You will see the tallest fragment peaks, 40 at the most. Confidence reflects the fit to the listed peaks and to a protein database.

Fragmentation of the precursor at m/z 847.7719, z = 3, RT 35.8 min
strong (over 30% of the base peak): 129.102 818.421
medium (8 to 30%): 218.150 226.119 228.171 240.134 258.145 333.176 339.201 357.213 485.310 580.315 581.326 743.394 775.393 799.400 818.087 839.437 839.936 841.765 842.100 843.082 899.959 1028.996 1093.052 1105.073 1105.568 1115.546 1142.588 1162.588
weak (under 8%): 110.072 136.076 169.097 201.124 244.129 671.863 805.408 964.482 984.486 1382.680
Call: KEVKEEPAEAVGDWRKNIEDKA
How sure: 90%
Modified residues: none | Elemental formula: C110H177N31O38 | Error: +2.7 ppm | Intensity explained: 55% | Bonds covered: 8 of 21 | Protein match: Troponin I (B9VJM2) | Protein positions: 141-162 | Neutral mass: 2540.294 Da
Interpreted peaks: {"b2-H2O": 240.13, "precursor-NH3(3+)": 842.10, "y2": 218.15, "y9(2+)": 580.32, "b3": 357.21, "y16(2+)": 899.96, "y3": 333.18, "y20(2+)": 1142.59, "y18(2+)": 1029.00, "y19(2+)": 1093.05, "b19(2+) isotope": 1105.57, "b20(2+)": 1162.59, "b3-H2O": 339.20, "b6": 743.39, "b2": 258.15, "b4": 485.31, "int(VK)": 228.17, "b19(2+)": 1105.07, "precursor-H2O(3+)": 841.77, "int(PA)": 169.10, "b13": 1382.68, "y17(2+)": 964.48, "y2-NH3": 201.12, "int(DK)": 244.13}

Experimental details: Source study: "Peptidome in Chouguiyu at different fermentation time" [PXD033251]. Sample organism: Siniperca chuatsi. Experimental condition: material: fermented fish (Chouguiyu); treatment: spontaneous fermentation; time: 8 days fermentation; extract: peptide extract (0.01 M HCl, ethanol deproteinised). Undigested sample; no protease applied. These are HCD spectra acquired on Q Exactive HF.